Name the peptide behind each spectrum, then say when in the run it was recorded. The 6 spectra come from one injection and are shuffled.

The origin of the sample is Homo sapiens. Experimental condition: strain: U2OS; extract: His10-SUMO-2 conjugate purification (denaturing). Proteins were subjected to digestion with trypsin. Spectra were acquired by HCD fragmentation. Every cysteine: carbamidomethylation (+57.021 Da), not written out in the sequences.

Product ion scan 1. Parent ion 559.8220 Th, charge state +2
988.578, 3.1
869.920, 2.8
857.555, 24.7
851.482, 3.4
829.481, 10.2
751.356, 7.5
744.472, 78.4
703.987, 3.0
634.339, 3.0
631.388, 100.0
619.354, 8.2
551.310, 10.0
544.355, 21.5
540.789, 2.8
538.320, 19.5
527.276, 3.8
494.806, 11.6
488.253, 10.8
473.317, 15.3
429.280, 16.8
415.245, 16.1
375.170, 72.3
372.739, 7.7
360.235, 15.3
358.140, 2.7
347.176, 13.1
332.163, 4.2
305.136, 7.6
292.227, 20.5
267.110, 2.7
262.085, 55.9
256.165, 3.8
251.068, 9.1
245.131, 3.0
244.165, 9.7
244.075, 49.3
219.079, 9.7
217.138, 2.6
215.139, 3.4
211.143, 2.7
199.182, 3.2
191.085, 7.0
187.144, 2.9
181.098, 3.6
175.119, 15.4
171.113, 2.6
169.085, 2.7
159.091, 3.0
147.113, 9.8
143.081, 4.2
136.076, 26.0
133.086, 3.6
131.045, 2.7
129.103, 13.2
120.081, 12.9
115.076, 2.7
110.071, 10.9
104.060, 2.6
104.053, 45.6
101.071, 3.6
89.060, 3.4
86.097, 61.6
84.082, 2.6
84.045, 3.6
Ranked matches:
1. [Carbamyl]-SMLLSAIGKR - almost certain
Fragment ions:
ion	m/z
y6	631.388
y7	744.472
b3	375.170
immonium L/I	86.097
b2	262.085
b2-H2O	244.075
immonium M	104.053
y8	857.555
y5	544.355
y8++	429.280
y1	175.119
y3	360.235
y4	473.317
a3	347.176
y9++	494.806
b4	488.253
precursor-NH3++	551.310
y7++	372.739
ML internal	245.131
b1	131.045
IG internal	171.113
immonium K-NH3	84.082
ML-CO internal	217.138
Recorded at 79.8 min

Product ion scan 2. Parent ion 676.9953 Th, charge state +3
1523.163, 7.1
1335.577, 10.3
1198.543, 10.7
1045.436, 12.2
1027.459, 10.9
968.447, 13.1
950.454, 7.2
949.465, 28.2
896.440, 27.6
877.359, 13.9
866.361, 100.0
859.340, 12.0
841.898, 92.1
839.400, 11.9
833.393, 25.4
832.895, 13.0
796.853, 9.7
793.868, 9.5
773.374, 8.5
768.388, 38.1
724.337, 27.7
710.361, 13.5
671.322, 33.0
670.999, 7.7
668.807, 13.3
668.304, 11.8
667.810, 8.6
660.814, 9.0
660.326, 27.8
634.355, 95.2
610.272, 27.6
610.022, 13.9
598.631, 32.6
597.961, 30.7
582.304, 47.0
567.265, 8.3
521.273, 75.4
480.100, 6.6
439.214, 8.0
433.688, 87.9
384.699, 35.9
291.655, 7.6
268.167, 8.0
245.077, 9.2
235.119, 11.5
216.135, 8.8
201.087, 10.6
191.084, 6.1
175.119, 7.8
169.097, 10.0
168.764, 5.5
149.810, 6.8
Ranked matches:
1. MSKPHLHETEEQPYFR - almost certain
Fragment ions:
ion	m/z
y13++	841.898
y4	582.304
precursor-NH3+++	671.322
y15++	949.465
b12++	724.337
y13-NH3++	833.393
y5	710.361
y10++ isotope	668.807
y7	968.447
y13-H2O++	832.895
y6	839.400
y10++	668.304
y9	1198.543
y1	175.119
y4++	291.655
a2	191.084
Recorded at 36.8 min

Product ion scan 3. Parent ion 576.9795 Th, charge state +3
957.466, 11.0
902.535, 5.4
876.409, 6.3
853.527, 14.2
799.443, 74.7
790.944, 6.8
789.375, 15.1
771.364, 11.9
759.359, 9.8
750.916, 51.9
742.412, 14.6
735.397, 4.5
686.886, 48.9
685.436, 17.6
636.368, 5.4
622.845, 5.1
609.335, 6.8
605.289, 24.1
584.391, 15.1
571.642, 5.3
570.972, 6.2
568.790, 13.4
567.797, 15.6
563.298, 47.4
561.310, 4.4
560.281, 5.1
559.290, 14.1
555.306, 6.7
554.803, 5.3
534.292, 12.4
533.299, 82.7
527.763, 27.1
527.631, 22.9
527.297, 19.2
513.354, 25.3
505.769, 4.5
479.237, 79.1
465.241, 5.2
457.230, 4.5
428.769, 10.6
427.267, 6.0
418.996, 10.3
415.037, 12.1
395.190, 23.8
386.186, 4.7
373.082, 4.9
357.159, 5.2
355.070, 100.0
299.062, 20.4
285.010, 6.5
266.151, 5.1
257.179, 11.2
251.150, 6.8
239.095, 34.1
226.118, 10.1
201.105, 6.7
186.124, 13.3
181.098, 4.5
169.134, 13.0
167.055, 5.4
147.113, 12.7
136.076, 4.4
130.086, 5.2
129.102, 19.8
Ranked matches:
1. MPQTFRDPATAPLRK - almost certain
Fragment ions:
ion	m/z
y14+++	533.299
y14++	799.443
y13++	750.916
y12++	686.886
y4	513.354
y1-H2O	129.102
y6	685.436
y5	584.391
y13-NH3++	742.412
y8	853.527
y1	147.113
y4++	257.179
a2	201.105
b7	876.409
precursor-H2O+++	570.972
y8++	427.267
y11++	636.368
y1-NH3	130.086
b3	357.159
Recorded at 40.9 min

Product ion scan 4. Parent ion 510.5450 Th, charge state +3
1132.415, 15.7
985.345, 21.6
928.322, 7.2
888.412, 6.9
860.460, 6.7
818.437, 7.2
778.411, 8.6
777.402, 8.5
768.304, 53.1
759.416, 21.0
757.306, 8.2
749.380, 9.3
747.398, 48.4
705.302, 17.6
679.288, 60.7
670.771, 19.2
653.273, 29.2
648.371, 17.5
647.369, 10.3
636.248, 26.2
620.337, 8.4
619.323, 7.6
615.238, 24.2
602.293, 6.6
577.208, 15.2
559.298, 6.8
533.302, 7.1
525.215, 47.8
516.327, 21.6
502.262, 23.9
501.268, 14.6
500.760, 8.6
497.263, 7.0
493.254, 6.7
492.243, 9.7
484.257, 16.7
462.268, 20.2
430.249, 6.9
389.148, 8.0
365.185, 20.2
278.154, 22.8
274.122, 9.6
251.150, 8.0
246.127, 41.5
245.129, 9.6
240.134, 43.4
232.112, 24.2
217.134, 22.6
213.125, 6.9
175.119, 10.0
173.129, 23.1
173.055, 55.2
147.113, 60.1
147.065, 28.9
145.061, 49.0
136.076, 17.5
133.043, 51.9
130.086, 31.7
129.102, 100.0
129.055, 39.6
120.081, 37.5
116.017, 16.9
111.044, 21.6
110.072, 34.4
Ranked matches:
1. [Carbamyl]-EKPFGCDQCSMK - almost certain
Fragment ions:
ion	m/z
y1-H2O	129.102
y11++	679.288
y1	147.113
b1	173.055
y6	768.304
immonium C(cam)	133.043
a1	145.061
y4	525.215
immonium F	120.081
y1-NH3	130.086
y5	653.273
y5-NH3	636.248
y10++	615.238
y2	278.154
PF-CO internal	217.134
y8	985.345
y3	365.185
y11-NH3++	670.771
y9	1132.415
PFGCD internal	577.208
PF internal	245.129
y7	928.322
b5	602.293
Recorded at 35.7 min

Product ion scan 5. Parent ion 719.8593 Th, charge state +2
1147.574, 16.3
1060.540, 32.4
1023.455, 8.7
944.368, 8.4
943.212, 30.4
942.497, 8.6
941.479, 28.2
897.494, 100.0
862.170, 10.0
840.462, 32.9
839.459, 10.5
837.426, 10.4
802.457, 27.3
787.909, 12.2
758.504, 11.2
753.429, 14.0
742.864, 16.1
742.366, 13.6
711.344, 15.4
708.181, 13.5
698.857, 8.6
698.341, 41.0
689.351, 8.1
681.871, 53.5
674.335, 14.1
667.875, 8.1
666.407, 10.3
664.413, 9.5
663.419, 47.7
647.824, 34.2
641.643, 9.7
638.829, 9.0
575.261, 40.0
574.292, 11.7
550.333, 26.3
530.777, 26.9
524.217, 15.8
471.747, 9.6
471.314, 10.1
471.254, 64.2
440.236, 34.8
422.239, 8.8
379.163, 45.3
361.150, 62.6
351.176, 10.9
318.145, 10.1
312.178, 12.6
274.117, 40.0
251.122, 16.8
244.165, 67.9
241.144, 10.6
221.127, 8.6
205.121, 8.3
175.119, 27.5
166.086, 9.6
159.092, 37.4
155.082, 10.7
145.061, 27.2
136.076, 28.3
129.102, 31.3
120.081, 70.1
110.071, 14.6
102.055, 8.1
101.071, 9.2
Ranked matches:
1. [Carbamyl]-TFSYGSSLIQHR - almost certain
Fragment ions:
ion	m/z
y8	897.494
immonium F	120.081
b3-H2O	361.150
b3	379.163
b2-H2O	274.117
y3	440.236
y11++	647.824
y7	840.462
y9	1060.540
immonium Y	136.076
y1	175.119
b1	145.061
y9++	530.777
y10	1147.574
b4-H2O	524.217
precursor-NH3++	711.344
immonium H	110.071
y6	753.429
y2	312.178
y10++	574.292
y5	666.407
immonium Q	101.071
y11-H2O++	638.829
Recorded at 71.6 min

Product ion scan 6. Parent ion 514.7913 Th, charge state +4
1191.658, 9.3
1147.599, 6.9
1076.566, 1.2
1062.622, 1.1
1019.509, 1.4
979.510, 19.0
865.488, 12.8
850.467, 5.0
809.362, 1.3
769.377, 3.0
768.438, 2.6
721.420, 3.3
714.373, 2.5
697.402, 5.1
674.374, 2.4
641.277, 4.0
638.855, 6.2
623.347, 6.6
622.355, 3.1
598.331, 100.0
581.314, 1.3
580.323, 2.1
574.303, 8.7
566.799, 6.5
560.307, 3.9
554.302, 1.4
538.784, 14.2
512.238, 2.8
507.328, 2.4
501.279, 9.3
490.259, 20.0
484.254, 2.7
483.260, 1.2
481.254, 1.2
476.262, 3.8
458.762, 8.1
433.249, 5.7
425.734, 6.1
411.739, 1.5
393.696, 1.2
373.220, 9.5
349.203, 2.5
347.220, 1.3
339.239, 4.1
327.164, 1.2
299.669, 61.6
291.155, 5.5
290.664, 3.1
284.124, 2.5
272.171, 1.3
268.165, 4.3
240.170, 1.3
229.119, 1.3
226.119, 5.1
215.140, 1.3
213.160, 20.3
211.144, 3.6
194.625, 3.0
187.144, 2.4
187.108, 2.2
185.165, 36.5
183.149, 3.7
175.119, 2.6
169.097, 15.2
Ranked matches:
1. VLPIKPADVEEPAVPQTPR - almost certain
Fragment ions:
ion	m/z
y5	598.331
y5++	299.669
a2	185.165
b2	213.160
PA internal	169.097
y8	865.488
y3	373.220
y4	501.279
b11	1191.658
y8++	433.249
y5-NH3++	291.155
PQ internal	226.119
y6	697.402
PAV internal	268.165
PIK internal	339.239
PADVEE internal	641.277
LP-CO internal	183.149
LP internal	211.144
PIKPAD internal	622.355
y5-H2O++	290.664
PADVE internal	512.238
y4-NH3	484.254
y7	768.438
y1	175.119
y6++	349.203
PAD internal	284.124
PIKPA internal	507.328
y5-H2O	580.323
y2	272.171
VE internal	229.119
PQT internal	327.164
b10	1062.622
Recorded at 66.3 min